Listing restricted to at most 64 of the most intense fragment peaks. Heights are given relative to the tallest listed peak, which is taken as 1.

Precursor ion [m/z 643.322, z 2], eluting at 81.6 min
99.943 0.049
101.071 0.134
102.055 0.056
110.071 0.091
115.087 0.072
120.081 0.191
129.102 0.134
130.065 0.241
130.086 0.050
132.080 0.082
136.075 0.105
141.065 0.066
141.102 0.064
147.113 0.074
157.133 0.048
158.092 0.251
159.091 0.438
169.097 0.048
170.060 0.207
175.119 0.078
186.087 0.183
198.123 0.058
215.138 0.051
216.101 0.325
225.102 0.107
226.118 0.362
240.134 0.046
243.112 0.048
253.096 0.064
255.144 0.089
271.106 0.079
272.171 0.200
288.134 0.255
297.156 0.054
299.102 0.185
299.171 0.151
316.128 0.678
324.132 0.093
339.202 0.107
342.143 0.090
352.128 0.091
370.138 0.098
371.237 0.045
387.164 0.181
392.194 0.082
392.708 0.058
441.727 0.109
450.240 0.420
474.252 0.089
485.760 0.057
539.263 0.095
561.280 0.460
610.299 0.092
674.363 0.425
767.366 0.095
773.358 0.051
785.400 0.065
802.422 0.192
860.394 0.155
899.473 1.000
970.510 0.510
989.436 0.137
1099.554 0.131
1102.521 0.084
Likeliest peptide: WEAPQISCVPR 99%
Modifications: none; Elemental formula: C57H88N16O16S; Share of listed intensity explained: 63%; Neutral mass: 1284.629 Da
Annotation: y1 at 175.119 | y2 at 272.171 | y3 at 371.237 | y4 at 474.252 | y5 at 561.280 | y6 at 674.363 | y7 at 802.422 | y8 at 899.473 | y8^2+ at 450.240 | y9 at 970.510 | y9^2+ at 485.760 | y10 at 1099.554 | b2 at 316.128 | b3 at 387.164 | y1-NH3 at 158.092 | y2-NH3 at 255.144 | y7-NH3 at 785.400 | y7-H2O^2+ at 392.708 | y8-NH3^2+ at 441.727 | a2 at 288.134 | internal-AP-CO at 141.102 | internal-AP at 169.097 | internal-PQ-CO at 198.123 | internal-PQ at 226.118 | internal-APQ at 297.156 | internal-PQI at 339.202 | imm. Q at 101.071 | imm. E at 102.055 | imm. W at 159.091
Likely interfering peptide: NALESYAFNMK, charge 2, m/z 644.30; its peaks: y1 at 147.113 | b2 at 186.087 | b3 at 299.171 | y3 at 392.194 | y4 at 539.263 | y5 at 610.299 | y6 at 773.358 | y7 at 860.394 | y8 at 989.436 | y9 at 1102.521

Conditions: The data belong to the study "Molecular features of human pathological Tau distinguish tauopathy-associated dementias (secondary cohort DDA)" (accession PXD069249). The sample material stems from Homo sapiens. Brain homogenised, sarkosyl-insoluble fraction isolated, FASP digestion with trypsin, C18 desalting; nanoLC (120 min gradient, C18) on Q Exactive, label-free DDA with HCD. Recorded for this sample: material: brain tissue, Brodmann area 39; extract: sarkosyl-insoluble fraction; clinical group: progressive supranuclear palsy. Proteolysis: trypsin. These are HCD spectra acquired on Q Exactive HF.